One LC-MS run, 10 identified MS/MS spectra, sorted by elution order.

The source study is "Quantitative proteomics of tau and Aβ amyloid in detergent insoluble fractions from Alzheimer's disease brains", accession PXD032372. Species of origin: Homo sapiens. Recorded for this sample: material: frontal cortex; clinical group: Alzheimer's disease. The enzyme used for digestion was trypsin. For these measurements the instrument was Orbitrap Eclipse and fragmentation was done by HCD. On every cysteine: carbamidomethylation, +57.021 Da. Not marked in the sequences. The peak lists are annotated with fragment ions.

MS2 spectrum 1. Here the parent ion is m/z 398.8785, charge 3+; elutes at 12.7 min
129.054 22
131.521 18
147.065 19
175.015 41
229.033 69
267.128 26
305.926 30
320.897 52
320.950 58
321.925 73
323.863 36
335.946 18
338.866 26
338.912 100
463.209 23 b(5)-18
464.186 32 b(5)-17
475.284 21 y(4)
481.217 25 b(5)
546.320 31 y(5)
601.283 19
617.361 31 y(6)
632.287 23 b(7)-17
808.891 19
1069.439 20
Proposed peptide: QAHSGPAALQSK
Est. probability: 90%
Modifications: none | Bond coverage: 4 of 11

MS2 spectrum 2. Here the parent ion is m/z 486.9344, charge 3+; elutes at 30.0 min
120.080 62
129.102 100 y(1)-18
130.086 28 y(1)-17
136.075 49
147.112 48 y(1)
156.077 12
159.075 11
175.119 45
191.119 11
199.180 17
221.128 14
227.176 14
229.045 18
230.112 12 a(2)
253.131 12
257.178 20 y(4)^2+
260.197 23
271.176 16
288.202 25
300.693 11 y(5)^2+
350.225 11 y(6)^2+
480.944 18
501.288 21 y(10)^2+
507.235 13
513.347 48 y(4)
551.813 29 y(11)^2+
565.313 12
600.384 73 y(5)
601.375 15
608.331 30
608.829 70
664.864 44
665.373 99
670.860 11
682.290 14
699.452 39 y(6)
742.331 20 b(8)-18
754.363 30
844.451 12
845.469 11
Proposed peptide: QEVTGSSAVSPIRK
Est. probability: 90%
Modifications: none | Bond coverage: 6 of 13

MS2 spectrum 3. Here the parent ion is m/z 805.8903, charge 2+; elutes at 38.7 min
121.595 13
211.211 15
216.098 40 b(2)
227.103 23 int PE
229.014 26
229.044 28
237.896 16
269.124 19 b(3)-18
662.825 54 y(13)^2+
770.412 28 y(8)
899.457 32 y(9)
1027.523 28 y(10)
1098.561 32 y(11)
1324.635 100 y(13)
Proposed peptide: NTAPEAQESGPPSGLR
Est. probability: 90%
Modifications: none | Bond coverage: 6 of 15

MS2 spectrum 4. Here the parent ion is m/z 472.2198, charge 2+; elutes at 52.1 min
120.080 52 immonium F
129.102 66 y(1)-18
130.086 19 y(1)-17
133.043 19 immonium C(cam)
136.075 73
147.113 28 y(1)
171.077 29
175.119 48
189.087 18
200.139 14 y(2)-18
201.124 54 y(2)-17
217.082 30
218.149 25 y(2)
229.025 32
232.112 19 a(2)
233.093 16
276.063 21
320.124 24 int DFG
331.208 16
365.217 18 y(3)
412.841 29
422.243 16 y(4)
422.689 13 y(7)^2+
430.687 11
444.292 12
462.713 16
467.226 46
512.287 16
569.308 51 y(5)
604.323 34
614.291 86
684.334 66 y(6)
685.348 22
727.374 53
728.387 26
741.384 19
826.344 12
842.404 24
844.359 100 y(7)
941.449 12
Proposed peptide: VCDFGFAK
Est. probability: 99%
Modifications: only the fixed ones | Bond coverage: 7 of 7

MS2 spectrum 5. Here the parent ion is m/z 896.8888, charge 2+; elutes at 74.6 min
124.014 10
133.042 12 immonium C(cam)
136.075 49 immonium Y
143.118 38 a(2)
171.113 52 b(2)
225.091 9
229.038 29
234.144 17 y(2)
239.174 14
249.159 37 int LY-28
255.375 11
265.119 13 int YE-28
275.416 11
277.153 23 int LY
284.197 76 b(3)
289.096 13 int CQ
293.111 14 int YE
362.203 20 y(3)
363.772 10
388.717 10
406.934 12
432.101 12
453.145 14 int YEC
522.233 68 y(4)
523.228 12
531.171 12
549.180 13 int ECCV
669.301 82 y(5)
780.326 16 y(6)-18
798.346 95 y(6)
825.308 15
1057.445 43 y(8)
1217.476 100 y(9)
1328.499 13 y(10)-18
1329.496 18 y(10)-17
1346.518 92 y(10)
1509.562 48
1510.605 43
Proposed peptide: GLLYECCVEFCQSK
Est. probability: 99%
Modifications: only the fixed ones | Bond coverage: 10 of 13

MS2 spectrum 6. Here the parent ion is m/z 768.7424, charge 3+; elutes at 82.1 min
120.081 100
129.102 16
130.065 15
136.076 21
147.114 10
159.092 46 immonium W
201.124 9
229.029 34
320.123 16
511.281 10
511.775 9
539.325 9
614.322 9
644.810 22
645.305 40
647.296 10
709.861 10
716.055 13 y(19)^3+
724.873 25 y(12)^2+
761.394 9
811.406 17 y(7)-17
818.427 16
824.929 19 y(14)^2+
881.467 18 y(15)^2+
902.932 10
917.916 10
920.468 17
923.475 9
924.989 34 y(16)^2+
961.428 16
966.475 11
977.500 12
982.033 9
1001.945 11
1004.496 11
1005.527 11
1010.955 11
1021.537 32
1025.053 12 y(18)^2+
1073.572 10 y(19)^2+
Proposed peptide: ASPSLSLSLPHLSWSDRPTPR
Est. probability: 90%
Modifications: none | Bond coverage: 6 of 20

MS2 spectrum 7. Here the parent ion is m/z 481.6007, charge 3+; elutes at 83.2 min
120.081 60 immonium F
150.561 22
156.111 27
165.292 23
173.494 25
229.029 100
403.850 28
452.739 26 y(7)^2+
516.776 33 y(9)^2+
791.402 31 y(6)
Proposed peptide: ISPLGALQHGFFR
Est. probability: 90%
Modifications: none | Bond coverage: 3 of 12

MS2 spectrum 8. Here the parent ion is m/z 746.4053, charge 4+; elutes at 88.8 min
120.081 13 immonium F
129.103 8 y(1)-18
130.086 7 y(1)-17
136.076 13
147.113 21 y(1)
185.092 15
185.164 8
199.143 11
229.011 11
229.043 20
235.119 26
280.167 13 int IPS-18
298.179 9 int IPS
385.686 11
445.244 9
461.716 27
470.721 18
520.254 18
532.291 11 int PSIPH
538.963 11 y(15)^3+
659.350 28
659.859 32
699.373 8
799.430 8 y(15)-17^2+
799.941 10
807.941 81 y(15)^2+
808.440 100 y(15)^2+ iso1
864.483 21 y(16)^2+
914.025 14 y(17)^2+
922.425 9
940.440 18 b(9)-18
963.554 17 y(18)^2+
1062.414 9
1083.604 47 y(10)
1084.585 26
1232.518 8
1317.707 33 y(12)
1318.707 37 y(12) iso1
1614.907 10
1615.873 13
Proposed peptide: QEINSPTSTVVVIPSIPHPSLNHGFLAK
Est. probability: 90%
Modifications: none | Bond coverage: 7 of 27

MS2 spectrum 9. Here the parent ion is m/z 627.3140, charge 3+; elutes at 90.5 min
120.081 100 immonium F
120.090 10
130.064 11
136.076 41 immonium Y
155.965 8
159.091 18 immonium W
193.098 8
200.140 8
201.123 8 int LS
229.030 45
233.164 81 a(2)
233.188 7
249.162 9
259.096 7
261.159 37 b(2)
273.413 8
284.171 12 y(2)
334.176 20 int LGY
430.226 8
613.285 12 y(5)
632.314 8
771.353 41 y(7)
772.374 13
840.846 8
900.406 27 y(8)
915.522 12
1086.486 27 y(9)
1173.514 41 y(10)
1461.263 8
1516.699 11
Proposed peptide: FLLGYLSWEGTAEEHK
Est. probability: 90%
Modifications: none | Bond coverage: 7 of 15

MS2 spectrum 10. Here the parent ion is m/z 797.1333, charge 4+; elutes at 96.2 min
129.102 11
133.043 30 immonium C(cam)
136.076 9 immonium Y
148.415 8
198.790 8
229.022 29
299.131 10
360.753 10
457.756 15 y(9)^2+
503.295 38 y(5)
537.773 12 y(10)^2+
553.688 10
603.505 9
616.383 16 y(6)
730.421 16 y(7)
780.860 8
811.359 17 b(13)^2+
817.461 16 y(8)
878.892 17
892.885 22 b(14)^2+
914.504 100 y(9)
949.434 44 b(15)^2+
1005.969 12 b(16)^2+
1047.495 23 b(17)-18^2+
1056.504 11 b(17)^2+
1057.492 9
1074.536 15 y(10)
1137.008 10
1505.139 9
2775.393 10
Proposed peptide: SKDYEFM(+15.99)WNPHLGYILTCPSNLGTGLR
Est. probability: 90%
Modifications: oxidation on M7 | Bond coverage: 10 of 26